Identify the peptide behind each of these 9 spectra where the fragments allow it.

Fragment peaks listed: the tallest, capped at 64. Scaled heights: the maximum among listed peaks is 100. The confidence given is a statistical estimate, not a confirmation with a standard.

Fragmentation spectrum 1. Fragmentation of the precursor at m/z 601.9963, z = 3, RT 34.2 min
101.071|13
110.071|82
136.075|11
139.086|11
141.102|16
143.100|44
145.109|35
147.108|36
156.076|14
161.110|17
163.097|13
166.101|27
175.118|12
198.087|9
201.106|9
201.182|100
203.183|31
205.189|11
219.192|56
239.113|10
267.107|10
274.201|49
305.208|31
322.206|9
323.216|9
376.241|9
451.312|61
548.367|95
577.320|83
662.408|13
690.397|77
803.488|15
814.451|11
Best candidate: [+304.2054]-TGNLLAS[+79.9663]SQPK[+304.2054], 60% / [+304.2054]-TGNLLASS[+79.9663]QPK[+304.2054], 40%
Localization is not certain.
Source protein: Granny smith, isoform F (grsm, A0A0C4FEI8) | Location: 259-269 | Measured neutral mass: 1802.967 Da
Peak labels (top candidate): {"101.071": "imm(Q)", "305.208": "intact tag", "451.312": "y1", "548.367": "y2", "577.320": "b3", "662.408": "a4", "690.397": "b4", "803.488": "b5"}

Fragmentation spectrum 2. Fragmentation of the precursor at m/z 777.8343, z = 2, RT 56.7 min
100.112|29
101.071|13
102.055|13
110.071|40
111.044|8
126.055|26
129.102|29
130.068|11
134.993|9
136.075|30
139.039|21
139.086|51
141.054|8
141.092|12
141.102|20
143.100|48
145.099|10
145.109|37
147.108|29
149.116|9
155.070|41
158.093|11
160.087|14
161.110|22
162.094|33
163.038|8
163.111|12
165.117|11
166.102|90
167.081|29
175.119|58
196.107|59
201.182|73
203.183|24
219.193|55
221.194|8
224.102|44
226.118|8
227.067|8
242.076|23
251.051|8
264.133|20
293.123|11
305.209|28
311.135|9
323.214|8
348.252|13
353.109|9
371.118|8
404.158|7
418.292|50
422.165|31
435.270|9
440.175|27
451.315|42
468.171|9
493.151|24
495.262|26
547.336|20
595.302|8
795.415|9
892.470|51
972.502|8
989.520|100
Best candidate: [+42.0106]-SDGS[+79.9663]PPPSIC[+57.0215]FIR, 90% / [+42.0106]-S[+79.9663]DGSPPPSIC[+57.0215]FIR, 5%
Localization is not certain.
Calculated mass: 1553.6585 Da | Source protein: Lateral signaling target protein 2 homolog (Dmel\CG3632, Q7YU03) | Location: 11-23 | Measured neutral mass: 1553.654 Da
Peak labels (top candidate): {"102.055": "a1", "158.093": "y1-17", "175.119": "y1", "227.067": "b2-18", "371.118": "b4-98", "435.270": "y3", "468.171": "b5-98", "495.262": "y8^2", "595.302": "y4", "795.415": "y6", "892.470": "y7", "972.502": "y8-17", "989.520": "y8"}

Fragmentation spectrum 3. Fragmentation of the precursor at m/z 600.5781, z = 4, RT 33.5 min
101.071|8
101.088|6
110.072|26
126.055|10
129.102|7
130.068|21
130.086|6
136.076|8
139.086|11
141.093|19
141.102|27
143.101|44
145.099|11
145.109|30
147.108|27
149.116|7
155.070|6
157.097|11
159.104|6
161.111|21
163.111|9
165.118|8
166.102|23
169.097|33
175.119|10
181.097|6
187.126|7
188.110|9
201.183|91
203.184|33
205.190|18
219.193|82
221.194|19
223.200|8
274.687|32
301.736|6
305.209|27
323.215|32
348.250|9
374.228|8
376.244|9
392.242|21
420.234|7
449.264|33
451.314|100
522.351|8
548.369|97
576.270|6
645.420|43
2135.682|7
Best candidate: [+304.2054]-SGPPPRPES[+79.9663]PSPALPPK[+304.2054], 55% / [+304.2054]-SGPPPRPESPS[+79.9663]PALPPK[+304.2054], 35%
Localization is not certain.
Source protein: Epidermal growth factor receptor pathway substrate clone 15, isoform A (Eps-15, Q9W111) | Location: 759-775 | Measured neutral mass: 2398.283 Da
Peak labels (top candidate): {"274.687": "y2^2", "305.209": "intact tag", "323.215": "y3^2", "392.242": "b1", "449.264": "b2", "451.314": "y1", "548.369": "y2", "645.420": "y3"}

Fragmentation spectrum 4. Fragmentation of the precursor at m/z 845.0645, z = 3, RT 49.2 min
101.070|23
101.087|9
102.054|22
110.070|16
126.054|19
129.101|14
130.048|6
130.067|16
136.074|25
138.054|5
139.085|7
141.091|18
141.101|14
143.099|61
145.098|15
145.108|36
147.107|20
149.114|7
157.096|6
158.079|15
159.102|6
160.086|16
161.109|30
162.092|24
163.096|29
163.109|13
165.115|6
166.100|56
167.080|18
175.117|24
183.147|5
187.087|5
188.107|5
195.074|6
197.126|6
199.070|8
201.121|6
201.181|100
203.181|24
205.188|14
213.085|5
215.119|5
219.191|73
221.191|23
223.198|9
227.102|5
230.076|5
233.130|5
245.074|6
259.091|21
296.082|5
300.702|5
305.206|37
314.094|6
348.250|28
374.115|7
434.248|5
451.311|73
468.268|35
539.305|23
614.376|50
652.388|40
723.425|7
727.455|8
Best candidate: [+304.2054]-YALANDGQS[+79.9663]EDEELYK[+304.2054], 90%
Calculated mass: 2532.1883 Da | Measured neutral mass: 2532.172 Da
Peak labels: {"101.070": "imm(Q)", "102.054": "imm(E)", "136.074": "imm(Y)", "305.206": "intact tag", "374.115": "internal EDE", "451.311": "y1", "468.268": "b1", "539.305": "b2", "614.376": "y2", "652.388": "b3", "723.425": "b4", "727.455": "y3"}

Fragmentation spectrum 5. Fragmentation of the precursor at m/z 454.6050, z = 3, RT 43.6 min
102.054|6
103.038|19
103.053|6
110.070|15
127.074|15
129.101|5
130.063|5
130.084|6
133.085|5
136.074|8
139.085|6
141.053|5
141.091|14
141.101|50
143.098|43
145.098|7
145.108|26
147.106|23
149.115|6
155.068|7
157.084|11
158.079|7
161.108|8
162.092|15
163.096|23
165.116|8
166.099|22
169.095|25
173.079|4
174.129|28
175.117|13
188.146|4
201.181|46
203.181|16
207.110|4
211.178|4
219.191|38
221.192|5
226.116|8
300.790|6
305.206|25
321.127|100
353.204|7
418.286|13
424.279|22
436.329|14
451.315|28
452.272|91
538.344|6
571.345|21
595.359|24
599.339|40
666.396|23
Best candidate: [+304.2054]-FFPAGSK[+304.2054], 90%
Calculated mass: 1360.7964 Da | Source protein: Protein disulfide-isomerase A6 homolog (CaBP1, Q9V438) | Location: 234-240 | Measured neutral mass: 1360.793 Da
Peak labels: {"424.279": "a1", "451.315": "y1", "538.344": "y2", "571.345": "a2", "599.339": "b2", "666.396": "y4"}

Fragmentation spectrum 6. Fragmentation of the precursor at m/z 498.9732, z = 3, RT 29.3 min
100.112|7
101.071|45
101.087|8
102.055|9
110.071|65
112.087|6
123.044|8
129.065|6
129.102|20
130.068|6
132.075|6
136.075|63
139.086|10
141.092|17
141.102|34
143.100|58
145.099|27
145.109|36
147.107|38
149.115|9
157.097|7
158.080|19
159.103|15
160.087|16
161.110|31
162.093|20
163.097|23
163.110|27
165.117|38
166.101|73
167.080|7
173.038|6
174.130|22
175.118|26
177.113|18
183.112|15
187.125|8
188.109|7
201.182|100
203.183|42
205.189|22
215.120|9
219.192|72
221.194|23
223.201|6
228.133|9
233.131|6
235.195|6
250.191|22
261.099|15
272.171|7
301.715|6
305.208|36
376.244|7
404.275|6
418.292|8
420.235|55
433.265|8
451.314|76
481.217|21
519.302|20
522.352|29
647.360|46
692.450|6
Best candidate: [+304.2054]-DVQVQVAK[+304.2054], 90%
Calculated mass: 1493.9027 Da | Source protein: Thioredoxin-related transmembrane protein 1 (Dmel\CG5554, A0A0B4LHC9) | Location: 82-89 | Measured neutral mass: 1493.898 Da
Peak labels: {"101.071": "imm(Q)", "305.208": "intact tag", "420.235": "b1", "451.314": "y1", "519.302": "b2", "522.352": "y2", "647.360": "b3"}

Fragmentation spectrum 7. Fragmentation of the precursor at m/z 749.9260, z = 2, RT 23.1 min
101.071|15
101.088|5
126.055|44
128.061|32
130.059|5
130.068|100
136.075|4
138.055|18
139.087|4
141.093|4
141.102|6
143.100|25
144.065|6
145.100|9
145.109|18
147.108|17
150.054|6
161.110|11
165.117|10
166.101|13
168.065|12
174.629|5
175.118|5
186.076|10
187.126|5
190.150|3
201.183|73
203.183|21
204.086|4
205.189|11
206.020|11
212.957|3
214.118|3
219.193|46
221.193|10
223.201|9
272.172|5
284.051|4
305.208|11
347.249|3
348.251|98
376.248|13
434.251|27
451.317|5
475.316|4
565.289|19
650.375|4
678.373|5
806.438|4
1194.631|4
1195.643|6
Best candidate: [+304.2054]-EMLQQNK[+304.2054], 90%
Calculated mass: 1497.8435 Da | Source protein: Heat shock protein 83 (Hsp83, P02828) | Location: 386-392 | Measured neutral mass: 1497.837 Da
Peak labels: {"101.071": "imm(Q)", "305.208": "intact tag", "434.251": "b1", "451.317": "y1", "565.289": "b2", "650.375": "a3", "678.373": "b3"}

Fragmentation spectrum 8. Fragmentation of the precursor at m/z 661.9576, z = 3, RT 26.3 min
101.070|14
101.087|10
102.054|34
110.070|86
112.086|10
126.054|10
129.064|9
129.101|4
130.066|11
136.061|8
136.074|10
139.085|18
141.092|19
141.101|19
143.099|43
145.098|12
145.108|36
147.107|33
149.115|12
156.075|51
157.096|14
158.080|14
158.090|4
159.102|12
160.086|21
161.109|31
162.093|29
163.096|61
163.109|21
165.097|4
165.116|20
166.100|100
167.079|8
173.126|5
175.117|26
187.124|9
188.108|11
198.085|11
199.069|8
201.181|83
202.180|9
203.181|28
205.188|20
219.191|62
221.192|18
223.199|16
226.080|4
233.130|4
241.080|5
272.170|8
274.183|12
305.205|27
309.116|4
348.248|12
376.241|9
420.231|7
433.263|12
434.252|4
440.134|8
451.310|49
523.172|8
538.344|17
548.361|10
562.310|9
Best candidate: [+304.2054]-QEFPDRPC[+57.0215]ESPT[+79.9663]H, 50% / [+304.2054]-QEFPDRPC[+57.0215]ES[+79.9663]PTH, 35%
Localization is not certain.
Source protein: Alphabet, isoform A (alph, Q9VAK1) | Location: 356-368 | Measured neutral mass: 1982.851 Da
Peak labels (top candidate): {"101.070": "imm(Q)", "102.054": "imm(E)", "110.070": "imm(H)", "112.086": "imm(R-17)", "156.075": "y1", "433.263": "b1", "562.310": "b2"}

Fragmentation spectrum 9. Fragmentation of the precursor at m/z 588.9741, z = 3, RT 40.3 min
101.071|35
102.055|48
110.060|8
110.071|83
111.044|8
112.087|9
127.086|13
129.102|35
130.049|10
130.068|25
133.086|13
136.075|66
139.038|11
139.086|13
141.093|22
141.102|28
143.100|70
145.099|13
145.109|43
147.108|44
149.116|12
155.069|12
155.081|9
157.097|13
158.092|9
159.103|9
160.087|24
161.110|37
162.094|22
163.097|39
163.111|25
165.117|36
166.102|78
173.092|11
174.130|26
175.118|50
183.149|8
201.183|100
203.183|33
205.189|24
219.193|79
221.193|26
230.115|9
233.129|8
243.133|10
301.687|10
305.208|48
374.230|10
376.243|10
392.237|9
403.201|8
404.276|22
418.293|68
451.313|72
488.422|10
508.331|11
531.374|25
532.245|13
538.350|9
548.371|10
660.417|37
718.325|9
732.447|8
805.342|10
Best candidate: [+304.2054]-LLEATQSADENNR, 90%
Calculated mass: 1763.8957 Da | Source protein: Tropomyosin-2 (Tm2, P09491) | Location: 113-125 | Measured neutral mass: 1763.900 Da
Peak labels: {"101.071": "imm(Q)", "102.055": "imm(E)", "112.087": "imm(R-17)", "158.092": "y1-17", "175.118": "y1", "403.201": "y3", "418.293": "b1", "531.374": "b2", "532.245": "y4", "660.417": "b3", "805.342": "y7"}

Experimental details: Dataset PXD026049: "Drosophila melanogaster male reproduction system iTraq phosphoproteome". The sample under study is from Drosophila melanogaster. The study asks how Wolbachia (wMel) infection changes the phosphoproteome of the male reproductive system of Drosophila melanogaster, in relation to spermatogenesis. Male reproductive systems from Wolbachia-infected flies and uninfected (Wolbachia-free) flies were compared in three biological replicates each using iTRAQ labelling and phosphopeptide enrichment. Male reproductive systems (testis, accessory gland, ejaculatory duct and bulb) dissected; proteins extracted, digested, iTRAQ-labelled, phosphopeptides enriched with TiO2; LC-MS/MS on Q Exactive HF. Conditions of this sample: material: male reproductive system (testis, accessory gland, ejaculatory duct, ejaculatory bulb); extract: TiO2 phosphopeptide enrichment; mixed conditions: Wolbachia wMel-infected and uninfected males, 3 replicates each. Peptides were produced with trypsin as the protease. Which instrument and fragmentation? Q Exactive HF and HCD.